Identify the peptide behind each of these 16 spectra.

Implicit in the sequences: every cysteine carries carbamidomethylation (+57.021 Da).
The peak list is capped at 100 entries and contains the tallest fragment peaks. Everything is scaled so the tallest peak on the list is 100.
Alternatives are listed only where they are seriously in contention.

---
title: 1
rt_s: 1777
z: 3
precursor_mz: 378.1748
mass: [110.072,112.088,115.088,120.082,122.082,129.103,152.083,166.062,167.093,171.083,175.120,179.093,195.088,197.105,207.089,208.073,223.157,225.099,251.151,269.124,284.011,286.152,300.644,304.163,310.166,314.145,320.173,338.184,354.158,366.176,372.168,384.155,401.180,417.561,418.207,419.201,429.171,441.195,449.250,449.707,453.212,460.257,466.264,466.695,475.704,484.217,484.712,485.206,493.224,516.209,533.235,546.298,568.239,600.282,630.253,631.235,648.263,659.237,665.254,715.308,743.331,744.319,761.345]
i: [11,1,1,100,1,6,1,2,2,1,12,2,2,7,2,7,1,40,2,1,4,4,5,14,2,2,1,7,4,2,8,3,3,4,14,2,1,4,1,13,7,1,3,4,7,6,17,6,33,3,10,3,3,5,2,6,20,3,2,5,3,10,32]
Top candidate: FSHLDDNER
Probability: 99%
What each peak is:
110.072 immonium H
112.088 immonium R-17
120.082 immonium F
175.120 y1
197.105 internal-SH-28
207.089 internal-SH-18
223.157 internal-HL-28
225.099 internal-SH
251.151 internal-HL
286.152 y2-18
300.644 b5^2
304.163 y2
320.173 internal-SHL-18
338.184 internal-SHL
354.158 b3-18
366.176 internal-HLD
372.168 b3
401.180 y3-17
418.207 y3
441.195 y7-17^2
449.707 y7^2
453.212 internal-SHLD
484.217 y8-18^2
484.712 y8-17^2
493.224 y8^2
516.209 y4-17
533.235 y4
600.282 b5
630.253 y5-18
631.235 y5-17
648.263 y5
715.308 b6
743.331 y6-18
744.319 y6-17
761.345 y6

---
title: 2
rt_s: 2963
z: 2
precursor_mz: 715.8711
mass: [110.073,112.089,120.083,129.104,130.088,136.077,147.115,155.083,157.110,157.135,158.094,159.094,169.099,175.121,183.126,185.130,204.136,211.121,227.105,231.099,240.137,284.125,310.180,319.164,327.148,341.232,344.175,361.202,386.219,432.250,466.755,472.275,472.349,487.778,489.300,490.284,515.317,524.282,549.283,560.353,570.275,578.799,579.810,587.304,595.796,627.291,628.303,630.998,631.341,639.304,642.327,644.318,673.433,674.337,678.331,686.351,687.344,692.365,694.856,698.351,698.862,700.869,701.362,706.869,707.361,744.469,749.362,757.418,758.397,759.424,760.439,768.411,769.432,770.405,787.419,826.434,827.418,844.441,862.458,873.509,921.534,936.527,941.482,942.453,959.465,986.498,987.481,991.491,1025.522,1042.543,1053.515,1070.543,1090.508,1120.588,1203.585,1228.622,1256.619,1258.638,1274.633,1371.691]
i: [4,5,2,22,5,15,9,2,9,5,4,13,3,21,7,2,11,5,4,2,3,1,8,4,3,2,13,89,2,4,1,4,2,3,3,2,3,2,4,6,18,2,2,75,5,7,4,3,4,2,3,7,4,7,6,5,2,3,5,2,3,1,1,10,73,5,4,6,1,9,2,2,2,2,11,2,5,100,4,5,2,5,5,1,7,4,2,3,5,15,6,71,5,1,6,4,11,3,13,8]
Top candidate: RALMDSLGPEWR
Probability: 99%
What each peak is:
112.089 immonium R-17
155.083 internal-GP
157.110 y1-18
157.135 internal-AL-28
158.094 y1-17
159.094 immonium W
175.121 y1
185.130 internal-AL
211.121 b2-17
227.105 internal-PE
284.125 internal-GPE
341.232 b3
344.175 y2-17
361.202 y2
472.275 b4
570.275 b5-17
587.304 b5
627.291 y5-17
644.318 y5
674.337 b6
706.869 p-18^2
707.361 p-17^2
757.418 y6
759.424 a7
770.405 b7-17
787.419 b7
826.434 b8-18
827.418 b8-17
844.441 b8
941.482 b9
942.453 y8-17
959.465 y8
1042.543 a10
1053.515 b10-17
1070.543 b10
1090.508 y9
1203.585 y10
1228.622 a11
1256.619 b11
1274.633 y11

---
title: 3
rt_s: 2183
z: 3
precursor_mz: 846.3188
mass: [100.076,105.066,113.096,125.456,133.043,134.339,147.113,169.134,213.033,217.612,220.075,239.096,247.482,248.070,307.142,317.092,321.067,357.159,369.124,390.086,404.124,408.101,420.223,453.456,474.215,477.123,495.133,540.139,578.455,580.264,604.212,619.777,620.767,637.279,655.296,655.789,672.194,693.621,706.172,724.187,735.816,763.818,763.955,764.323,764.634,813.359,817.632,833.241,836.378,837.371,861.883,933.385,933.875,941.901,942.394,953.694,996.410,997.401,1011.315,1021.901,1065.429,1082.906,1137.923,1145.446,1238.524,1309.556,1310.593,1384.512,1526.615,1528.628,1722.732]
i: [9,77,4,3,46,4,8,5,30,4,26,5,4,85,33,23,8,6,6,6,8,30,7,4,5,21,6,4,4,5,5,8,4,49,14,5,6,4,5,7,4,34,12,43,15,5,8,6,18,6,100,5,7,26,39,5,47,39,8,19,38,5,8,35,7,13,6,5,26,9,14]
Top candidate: SCCSCCPVGCAKCAQGCVCKGA
Probability: 90%
What each peak is:
133.043 immonium C(cam)
220.075 a2
248.070 b2
321.067 internal-CC
357.159 internal-CPV
390.086 b3-18
408.101 b3
477.123 b4-18
495.133 b4
619.777 y11^2
655.296 y12^2
763.818 y14^2
764.323 y14^2 13C
813.359 y15^2
861.883 y16^2
933.385 y9-17
941.901 y17^2
1011.315 b8
1021.901 y18^2
1065.429 y19^2
1145.446 y20^2
1238.524 y11
1526.615 y14
1722.732 y16

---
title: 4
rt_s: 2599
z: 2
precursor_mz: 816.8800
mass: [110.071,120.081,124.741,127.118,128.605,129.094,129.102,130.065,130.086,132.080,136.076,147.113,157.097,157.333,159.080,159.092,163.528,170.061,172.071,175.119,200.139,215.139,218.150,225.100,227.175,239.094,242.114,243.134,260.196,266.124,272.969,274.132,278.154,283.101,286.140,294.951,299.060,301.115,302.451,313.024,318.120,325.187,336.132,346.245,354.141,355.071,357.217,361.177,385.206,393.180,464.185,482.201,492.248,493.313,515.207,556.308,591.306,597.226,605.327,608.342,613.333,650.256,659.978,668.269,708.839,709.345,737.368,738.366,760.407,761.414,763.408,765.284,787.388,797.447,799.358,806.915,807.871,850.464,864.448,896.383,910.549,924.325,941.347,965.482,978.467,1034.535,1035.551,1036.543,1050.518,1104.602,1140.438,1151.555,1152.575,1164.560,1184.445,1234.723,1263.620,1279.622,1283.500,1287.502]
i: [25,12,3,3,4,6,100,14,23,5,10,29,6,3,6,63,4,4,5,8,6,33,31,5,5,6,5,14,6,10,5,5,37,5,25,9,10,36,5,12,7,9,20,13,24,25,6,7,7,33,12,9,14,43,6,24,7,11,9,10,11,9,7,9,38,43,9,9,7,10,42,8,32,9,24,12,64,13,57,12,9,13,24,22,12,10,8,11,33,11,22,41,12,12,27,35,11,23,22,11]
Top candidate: ESHQDADIEDFKAK
Probability: 99%
What each peak is:
110.071 immonium H
120.081 immonium F
129.102 y1-18
130.086 y1-17
147.113 y1
200.139 y2-18
218.150 y2
336.132 b3-18
346.245 y3
354.141 b3
464.185 b4-18
482.201 b4
493.313 y4
591.306 y5-17
597.226 b5
608.342 y5
650.256 b6-18
668.269 b6
708.839 y12^2
709.345 y12^2 13C
765.284 b7-18
807.871 p-18^2
850.464 y7
896.383 b8
965.482 y8
1036.543 y9
1140.438 b10
1151.555 y10
1279.622 y11
1287.502 b11

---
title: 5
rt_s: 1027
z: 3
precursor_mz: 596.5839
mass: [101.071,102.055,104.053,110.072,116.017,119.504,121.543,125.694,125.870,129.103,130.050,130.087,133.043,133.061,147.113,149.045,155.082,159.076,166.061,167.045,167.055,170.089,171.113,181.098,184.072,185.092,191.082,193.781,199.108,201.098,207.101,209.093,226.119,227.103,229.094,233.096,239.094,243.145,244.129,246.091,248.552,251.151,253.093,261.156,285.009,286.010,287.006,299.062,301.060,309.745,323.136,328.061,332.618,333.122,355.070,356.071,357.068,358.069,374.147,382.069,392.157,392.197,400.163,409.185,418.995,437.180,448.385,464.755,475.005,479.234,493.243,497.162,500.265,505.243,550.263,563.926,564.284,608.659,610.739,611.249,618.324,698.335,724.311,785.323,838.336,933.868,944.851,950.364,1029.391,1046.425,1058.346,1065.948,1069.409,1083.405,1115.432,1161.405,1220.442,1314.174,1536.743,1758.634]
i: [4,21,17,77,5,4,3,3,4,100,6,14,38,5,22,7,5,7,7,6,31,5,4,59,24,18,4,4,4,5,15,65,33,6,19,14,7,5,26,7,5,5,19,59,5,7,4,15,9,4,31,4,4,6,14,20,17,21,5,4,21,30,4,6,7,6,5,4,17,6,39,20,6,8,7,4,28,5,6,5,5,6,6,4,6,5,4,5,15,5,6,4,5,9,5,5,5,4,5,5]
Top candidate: EPNNIHDEDCATMNK
Probability: 99%
What each peak is:
102.055 a1
104.053 immonium M
110.072 immonium H
129.103 y1-18
130.087 y1-17
133.043 immonium C(cam)
147.113 y1
199.108 a2
209.093 b2-18
227.103 b2
243.145 y2-18
244.129 y2-17
261.156 y2
323.136 b3-18
333.122 internal-CAT
392.197 y3
437.180 b4-18
479.234 internal-NNIH
493.243 y4
497.162 internal-HDED
550.263 b5-18
564.284 y5
610.739 y10^2
724.311 y6
950.364 y8-18
1046.425 b9-18
1083.405 y9

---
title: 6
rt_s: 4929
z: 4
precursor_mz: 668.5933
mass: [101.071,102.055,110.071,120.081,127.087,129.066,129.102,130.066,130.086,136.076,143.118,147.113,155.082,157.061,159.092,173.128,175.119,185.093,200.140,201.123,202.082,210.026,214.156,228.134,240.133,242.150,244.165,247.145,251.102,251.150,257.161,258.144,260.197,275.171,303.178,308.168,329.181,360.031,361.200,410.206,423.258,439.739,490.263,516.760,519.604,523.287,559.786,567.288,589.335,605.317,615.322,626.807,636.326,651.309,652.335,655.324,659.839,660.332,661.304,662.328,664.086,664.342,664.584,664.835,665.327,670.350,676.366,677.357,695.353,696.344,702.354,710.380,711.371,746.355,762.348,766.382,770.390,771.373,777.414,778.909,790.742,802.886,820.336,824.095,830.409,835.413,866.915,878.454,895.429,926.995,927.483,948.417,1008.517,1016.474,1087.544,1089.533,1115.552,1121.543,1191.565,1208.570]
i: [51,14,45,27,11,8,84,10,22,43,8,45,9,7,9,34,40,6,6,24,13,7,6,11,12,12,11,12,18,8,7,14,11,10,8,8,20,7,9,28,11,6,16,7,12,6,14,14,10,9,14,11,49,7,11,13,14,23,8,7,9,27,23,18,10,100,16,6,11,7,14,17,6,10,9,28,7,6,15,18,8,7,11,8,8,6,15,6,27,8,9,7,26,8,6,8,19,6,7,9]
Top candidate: SNTEERLWVHGLSKEQTSVSGAQK
Probability: 99%
What each peak is:
101.071 immonium Q
102.055 immonium E
110.071 immonium H
129.102 y1-18
130.086 y1-17
147.113 y1
159.092 immonium W
202.082 b2
257.161 y2-18
258.144 y2-17
275.171 y2
329.181 y3-17
490.263 y5
519.604 y15^3
589.335 y6
626.807 b10^2
655.324 b11^2
664.086 p-18^4
664.342 p-17^4
676.366 y7
710.380 y14^2
770.390 y15-17^2
777.414 y8
778.909 y15^2
824.095 y22^3
830.409 b7
1016.474 b8
1115.552 b9

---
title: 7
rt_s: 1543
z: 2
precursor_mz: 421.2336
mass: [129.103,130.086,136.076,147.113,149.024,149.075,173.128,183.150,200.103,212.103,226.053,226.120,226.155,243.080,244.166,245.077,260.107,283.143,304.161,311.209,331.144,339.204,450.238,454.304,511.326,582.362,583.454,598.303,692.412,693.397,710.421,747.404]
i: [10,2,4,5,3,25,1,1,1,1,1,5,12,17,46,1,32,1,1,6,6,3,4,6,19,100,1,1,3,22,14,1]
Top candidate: MQAGPLPK
Probability: 99%
What each peak is:
129.103 y1-18
130.086 y1-17
147.113 y1
200.103 internal-QA
226.120 internal-AGP
226.155 y2-18
243.080 b2-17
244.166 y2
260.107 b2
331.144 b3
339.204 internal-AGPL
454.304 y4
511.326 y5
582.362 y6
598.303 b6
693.397 y7-17
710.421 y7

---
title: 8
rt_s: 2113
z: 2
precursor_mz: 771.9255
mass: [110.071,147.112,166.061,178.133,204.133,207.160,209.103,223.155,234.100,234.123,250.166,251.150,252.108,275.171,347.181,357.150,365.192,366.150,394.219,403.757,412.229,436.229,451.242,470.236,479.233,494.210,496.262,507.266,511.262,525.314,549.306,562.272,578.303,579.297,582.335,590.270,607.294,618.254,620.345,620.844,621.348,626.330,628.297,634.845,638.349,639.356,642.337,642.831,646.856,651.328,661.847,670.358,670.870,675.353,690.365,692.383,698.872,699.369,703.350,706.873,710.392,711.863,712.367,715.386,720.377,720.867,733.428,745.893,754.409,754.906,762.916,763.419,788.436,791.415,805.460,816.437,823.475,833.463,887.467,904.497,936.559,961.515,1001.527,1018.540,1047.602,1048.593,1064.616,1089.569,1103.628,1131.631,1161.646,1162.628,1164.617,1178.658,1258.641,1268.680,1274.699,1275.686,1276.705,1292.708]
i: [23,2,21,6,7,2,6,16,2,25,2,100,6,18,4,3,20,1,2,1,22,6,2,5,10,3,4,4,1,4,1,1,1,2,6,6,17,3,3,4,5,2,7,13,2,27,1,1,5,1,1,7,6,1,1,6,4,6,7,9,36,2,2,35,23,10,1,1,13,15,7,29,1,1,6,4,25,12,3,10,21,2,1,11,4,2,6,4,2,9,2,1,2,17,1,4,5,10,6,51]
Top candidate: LHNNQLLAGGLHAGK
Probability: 99%
What each peak is:
110.071 immonium H
147.112 y1
204.133 y2
209.103 internal-HA
223.155 a2
251.150 b2
252.108 internal-HN
275.171 y3
347.181 b3-18
357.150 internal-NNQ
365.192 b3
366.150 internal-HNN
394.219 y4-18
412.229 y4
451.242 a4
470.236 internal-NNQL
479.233 b4
494.210 internal-HNNQ
525.314 y5
579.297 a5
582.335 y6
590.270 b5-17
607.294 b5
626.330 b12-17^2
634.845 b12^2
638.349 y13-17^2
639.356 y7
646.856 y13^2
661.847 b13-17^2
670.358 b13^2
690.365 b14-17^2
692.383 a6
698.872 b14^2
699.369 b14^2 13C
703.350 b6-17
706.873 y14-17^2
710.392 y8
715.386 y14^2
720.377 b6
762.916 p-18^2
763.419 p-17^2
805.460 a7
816.437 b7-17
823.475 y9
833.463 b7
887.467 b8-17
904.497 b8
936.559 y10
961.515 b9
1018.540 b10
1064.616 y11
1103.628 a11
1131.631 b11
1178.658 y12
1268.680 b12
1275.686 y13-17
1292.708 y13

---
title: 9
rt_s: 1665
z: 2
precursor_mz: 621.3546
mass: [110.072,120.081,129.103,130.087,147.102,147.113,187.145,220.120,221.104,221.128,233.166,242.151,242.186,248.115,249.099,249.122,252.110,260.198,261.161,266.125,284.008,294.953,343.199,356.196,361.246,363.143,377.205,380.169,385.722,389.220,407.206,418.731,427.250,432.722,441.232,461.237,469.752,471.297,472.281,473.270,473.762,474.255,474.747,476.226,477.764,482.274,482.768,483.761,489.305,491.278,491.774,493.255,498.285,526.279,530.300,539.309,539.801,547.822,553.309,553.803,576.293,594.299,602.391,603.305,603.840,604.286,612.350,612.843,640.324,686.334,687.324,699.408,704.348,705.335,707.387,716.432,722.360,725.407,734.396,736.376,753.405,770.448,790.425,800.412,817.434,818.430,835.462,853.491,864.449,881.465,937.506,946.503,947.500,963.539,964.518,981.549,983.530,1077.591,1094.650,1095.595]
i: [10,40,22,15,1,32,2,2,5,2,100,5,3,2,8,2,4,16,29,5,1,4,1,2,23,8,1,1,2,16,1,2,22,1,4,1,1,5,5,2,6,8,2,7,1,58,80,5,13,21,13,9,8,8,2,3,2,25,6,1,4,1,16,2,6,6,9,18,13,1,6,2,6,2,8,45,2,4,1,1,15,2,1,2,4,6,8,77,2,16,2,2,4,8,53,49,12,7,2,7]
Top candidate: FIQHNLQTLK
Probability: 99%
What each peak is:
110.072 immonium H
120.081 immonium F
129.103 y1-18
130.087 y1-17
147.113 y1
233.166 a2
242.151 internal-IQ
242.186 y2-18
252.110 internal-HN
260.198 y2
261.161 b2
266.125 internal-QH
343.199 internal-LQT
356.196 internal-NLQ
361.246 y3
377.205 b6^2
380.169 internal-QHN
389.220 b3
427.250 y7^2
432.722 b7-17^2
441.232 b7^2
471.297 y4-18
472.281 y4-17
482.274 y8-18^2
482.768 y8-17^2
489.305 y4
491.278 y8^2
493.255 internal-IQHN
498.285 a4
526.279 b4
539.309 y9-17^2
547.822 y9^2
602.391 y5
612.350 p-18^2
612.843 p-17^2
640.324 b5
699.408 y6-17
716.432 y6
725.407 a6
736.376 b6-17
753.405 b6
853.491 y7
881.465 b7
963.539 y8-18
981.549 y8
1077.591 b9-18
1095.595 b9

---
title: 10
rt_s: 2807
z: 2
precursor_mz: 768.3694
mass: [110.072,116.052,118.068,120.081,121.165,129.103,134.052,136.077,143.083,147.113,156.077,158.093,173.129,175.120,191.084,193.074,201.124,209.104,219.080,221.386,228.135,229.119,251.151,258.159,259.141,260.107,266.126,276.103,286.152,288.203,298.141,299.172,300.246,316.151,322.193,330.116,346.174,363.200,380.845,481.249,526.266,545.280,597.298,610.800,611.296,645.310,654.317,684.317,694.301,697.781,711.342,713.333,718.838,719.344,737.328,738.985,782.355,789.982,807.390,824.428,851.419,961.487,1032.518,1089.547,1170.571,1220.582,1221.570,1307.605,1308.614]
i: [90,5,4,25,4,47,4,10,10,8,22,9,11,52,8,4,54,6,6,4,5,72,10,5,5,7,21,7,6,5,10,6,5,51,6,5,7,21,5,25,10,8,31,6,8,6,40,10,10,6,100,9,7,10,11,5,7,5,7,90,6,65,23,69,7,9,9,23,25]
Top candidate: VESMGAHLNAYSTR
Probability: 99%
What each peak is:
110.072 immonium H
136.077 immonium Y
158.093 y1-17
175.120 y1
191.084 internal-SM-28
201.124 a2
209.104 internal-AH
219.080 internal-SM
228.135 internal-LN
229.119 b2
251.151 internal-HL
258.159 y2-18
259.141 y2-17
260.107 internal-MGA
266.126 internal-GAH
276.103 internal-SMG
298.141 b3-18
299.172 internal-LNA
316.151 b3
346.174 y3-17
363.200 y3
481.249 y8^2
526.266 y4
545.280 y10^2
597.298 y5
610.800 y11^2
611.296 y11^2 13C
645.310 y12-18^2
654.317 y12^2
694.301 b7-18
711.342 y6
718.838 y13^2
719.344 y13^2 13C
807.390 b8-18
824.428 y7
961.487 y8
1032.518 y9
1089.547 y10
1220.582 y11
1307.605 y12
1308.614 y12 13C

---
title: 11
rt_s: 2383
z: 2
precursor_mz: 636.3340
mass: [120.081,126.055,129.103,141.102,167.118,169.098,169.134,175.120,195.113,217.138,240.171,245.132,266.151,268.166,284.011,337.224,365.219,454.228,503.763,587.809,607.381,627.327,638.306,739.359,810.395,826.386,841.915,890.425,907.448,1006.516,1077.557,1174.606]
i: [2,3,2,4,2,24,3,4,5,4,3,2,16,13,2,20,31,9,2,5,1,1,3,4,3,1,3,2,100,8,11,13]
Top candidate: PPAVPATGQFMR
Probability: 99%
What each peak is:
120.081 immonium F
141.102 internal-PA-28
167.118 a2
169.098 internal-PA
175.120 y1
195.113 b2
266.151 b3
268.166 internal-PAV
337.224 a4
365.219 b4
454.228 y8^2
503.763 y9^2
587.809 y11^2
627.327 p-18^2
638.306 y5
739.359 y6
810.395 y7
890.425 y8-17
907.448 y8
1006.516 y9
1077.557 y10
1174.606 y11

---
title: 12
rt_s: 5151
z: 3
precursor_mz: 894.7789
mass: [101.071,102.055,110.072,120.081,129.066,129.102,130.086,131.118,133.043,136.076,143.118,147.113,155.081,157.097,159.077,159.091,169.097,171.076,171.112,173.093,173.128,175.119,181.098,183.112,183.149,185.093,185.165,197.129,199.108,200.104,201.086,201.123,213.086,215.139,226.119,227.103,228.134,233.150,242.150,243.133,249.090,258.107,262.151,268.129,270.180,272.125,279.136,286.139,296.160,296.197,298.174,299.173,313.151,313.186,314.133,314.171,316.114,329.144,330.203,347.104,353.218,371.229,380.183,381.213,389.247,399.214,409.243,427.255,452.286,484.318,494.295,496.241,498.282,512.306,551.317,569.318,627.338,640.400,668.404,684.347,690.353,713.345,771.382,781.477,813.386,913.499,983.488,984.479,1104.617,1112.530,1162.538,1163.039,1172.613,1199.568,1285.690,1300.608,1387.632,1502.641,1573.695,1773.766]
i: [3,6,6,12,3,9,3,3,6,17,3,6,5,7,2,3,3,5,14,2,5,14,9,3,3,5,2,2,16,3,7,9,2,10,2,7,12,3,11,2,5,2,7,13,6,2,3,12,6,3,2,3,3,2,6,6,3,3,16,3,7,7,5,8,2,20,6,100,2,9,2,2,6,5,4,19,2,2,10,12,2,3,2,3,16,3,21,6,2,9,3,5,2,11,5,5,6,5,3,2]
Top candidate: PTSLLGVLQAEADSTSEGLEDAVHSR
Probability: 99%
What each peak is:
101.071 immonium Q
102.055 immonium E
110.072 immonium H
171.112 a2
175.119 y1
181.098 b2-18
199.108 b2
262.151 y2
268.129 b3-18
270.180 internal-LGV
272.125 internal-AEA
286.139 b3
313.186 internal-LQA
316.114 internal-EAD
329.144 internal-QAE
371.229 internal-SLLG
381.213 b4-18
399.214 y3
494.295 b5-18
498.282 y4
512.306 b5
551.317 b6-18
569.318 b6
640.400 a7
668.404 b7
684.347 y6
781.477 b8
813.386 y7
983.488 y9
1112.530 y10
1199.568 y11
1300.608 y12
1387.632 y13
1573.695 y15
1773.766 y17

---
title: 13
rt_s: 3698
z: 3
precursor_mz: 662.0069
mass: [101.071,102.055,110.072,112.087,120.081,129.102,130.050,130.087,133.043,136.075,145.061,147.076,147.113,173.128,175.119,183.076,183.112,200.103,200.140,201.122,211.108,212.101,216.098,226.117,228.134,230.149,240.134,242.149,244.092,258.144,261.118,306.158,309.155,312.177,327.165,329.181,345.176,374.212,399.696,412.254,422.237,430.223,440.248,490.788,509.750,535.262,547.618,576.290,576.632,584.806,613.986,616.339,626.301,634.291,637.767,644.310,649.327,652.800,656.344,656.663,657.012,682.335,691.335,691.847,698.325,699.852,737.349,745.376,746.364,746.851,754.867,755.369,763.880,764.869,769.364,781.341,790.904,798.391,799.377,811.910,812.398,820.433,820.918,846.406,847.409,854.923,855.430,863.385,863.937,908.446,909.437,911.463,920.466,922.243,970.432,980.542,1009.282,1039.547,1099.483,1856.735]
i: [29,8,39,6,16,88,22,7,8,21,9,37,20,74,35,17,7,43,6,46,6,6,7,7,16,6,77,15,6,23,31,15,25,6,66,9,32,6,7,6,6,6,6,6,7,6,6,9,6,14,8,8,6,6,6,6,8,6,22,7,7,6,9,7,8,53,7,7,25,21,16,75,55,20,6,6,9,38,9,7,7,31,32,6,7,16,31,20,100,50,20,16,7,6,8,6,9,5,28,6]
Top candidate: GSISIQTEEKIHGKSQNQ
Probability: 99%
What each peak is:
101.071 immonium Q
102.055 immonium E
110.072 immonium H
130.050 y1-17
145.061 b2
147.076 y1
173.128 internal-SI-28
183.112 internal-SI-18
201.122 internal-SI
216.098 internal-SQ
230.149 a3
240.134 b3-18
242.149 internal-IQ
244.092 y2-17
258.144 b3
261.118 y2
327.165 b4-18
329.181 internal-SIQ
345.176 b4
399.696 y7^2
440.248 b5-18
576.290 y10-17^2
584.806 y10^2
613.986 y16^3
649.327 y11^2
691.335 y12-17^2
699.852 y12^2
754.867 y13-18^2
755.369 y13-17^2
763.880 y13^2
798.391 y7
799.377 b8-17
811.910 y14-17^2
855.430 y15-17^2
863.937 y15^2
911.463 y8

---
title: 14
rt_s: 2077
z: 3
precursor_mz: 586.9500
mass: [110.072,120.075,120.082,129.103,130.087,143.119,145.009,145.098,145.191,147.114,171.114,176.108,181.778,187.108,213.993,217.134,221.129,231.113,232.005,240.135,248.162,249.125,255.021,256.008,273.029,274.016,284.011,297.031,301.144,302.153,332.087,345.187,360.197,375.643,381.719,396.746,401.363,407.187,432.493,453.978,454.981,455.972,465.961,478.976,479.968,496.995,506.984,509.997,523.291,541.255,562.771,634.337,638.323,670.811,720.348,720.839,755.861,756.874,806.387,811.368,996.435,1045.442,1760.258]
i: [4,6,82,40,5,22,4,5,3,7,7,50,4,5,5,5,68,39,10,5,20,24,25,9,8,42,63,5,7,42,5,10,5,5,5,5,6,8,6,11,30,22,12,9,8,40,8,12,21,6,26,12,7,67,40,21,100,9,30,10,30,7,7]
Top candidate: FTAVSEKDDQDGAFTK
Probability: 99%
What each peak is:
120.082 immonium F
129.103 y1-18
130.087 y1-17
143.119 internal-AV-28
147.114 y1
171.114 internal-AV
187.108 internal-VS
221.129 a2
231.113 b2-18
248.162 y2
249.125 b2
302.153 b3-18
523.291 y5
562.771 y10^2
638.323 y6
670.811 y12^2
720.348 y13^2
755.861 y14^2
806.387 y15^2
996.435 y9

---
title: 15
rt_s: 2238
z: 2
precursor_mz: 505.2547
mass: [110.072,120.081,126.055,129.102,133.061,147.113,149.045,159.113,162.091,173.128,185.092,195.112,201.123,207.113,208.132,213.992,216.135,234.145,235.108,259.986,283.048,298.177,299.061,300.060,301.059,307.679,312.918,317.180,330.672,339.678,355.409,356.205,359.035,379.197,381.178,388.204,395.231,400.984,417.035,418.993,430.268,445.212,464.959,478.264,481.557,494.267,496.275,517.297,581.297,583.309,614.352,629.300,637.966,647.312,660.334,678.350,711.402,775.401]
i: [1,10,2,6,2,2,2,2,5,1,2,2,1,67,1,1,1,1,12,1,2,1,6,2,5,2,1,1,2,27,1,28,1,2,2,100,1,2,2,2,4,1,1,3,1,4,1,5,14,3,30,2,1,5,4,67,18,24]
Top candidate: SFPPSLM[Oxidation]SK
Probability: 99%
What each peak is:
120.081 immonium F
129.102 y1-18
147.113 y1
173.128 internal-SL-28
185.092 internal-PS
195.112 internal-PP
201.123 internal-SL
207.113 a2
216.135 y2-18
234.145 y2
235.108 b2
298.177 internal-PSL
307.679 y6-64^2
317.180 y3-64
330.672 y6-18^2
339.678 y6^2
356.205 y7-64^2
379.197 y7-18^2
381.178 y3
388.204 y7^2
395.231 internal-PPSL
430.268 y4-64
445.212 internal-PSLM[Oxidation]
494.267 y4
517.297 y5-64
581.297 y5
614.352 y6-64
629.300 internal-PPSLM[Oxidation]S
660.334 y6-18
678.350 y6
711.402 y7-64
775.401 y7

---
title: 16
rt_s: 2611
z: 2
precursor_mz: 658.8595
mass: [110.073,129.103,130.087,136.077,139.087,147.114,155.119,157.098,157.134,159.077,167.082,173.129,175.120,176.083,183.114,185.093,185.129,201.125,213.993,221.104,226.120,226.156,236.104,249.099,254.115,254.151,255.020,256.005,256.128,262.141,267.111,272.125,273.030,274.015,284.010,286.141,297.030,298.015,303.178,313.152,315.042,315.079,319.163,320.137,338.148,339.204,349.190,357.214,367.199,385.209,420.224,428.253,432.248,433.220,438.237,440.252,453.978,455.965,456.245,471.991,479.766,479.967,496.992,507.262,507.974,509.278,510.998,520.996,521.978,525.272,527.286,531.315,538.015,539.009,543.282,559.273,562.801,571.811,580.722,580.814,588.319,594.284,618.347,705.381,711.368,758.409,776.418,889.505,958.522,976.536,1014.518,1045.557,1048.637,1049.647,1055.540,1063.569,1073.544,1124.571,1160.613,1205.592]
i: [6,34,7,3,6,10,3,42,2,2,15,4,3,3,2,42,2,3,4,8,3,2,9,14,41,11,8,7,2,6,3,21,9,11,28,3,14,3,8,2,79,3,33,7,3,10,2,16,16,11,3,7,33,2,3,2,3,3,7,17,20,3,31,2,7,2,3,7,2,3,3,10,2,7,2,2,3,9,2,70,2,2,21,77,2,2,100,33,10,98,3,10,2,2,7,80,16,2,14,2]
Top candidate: GVPSSLASSVLGDK
Probability: 99%
What each peak is:
129.103 a2
130.087 y1-17
139.087 b2-18
147.114 y1
157.098 b2
157.134 internal-LA-28
159.077 internal-AS
167.082 internal-PS-18
173.129 internal-SL-28
183.114 internal-SL-18
185.093 internal-PS
185.129 internal-LA
201.125 internal-SL
226.156 a3
254.115 internal-PSS-18
254.151 b3
262.141 y2
272.125 internal-PSS
286.141 internal-LGD
319.163 y3
357.214 internal-SVLG
385.209 internal-PSSL
432.248 y4
456.245 internal-PSSLA
479.766 y10-18^2
531.315 y5
543.282 internal-PSSLAS
571.811 y12-18^2
580.814 y12^2
618.347 y6
705.381 y7
758.409 y8-18
776.418 y8
889.505 y9
958.522 y10-18
976.536 y10
1045.557 y11-18
1063.569 y11
1160.613 y12

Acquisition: The sample material stems from Homo sapiens. Tandem mass spectra were obtained by HCD.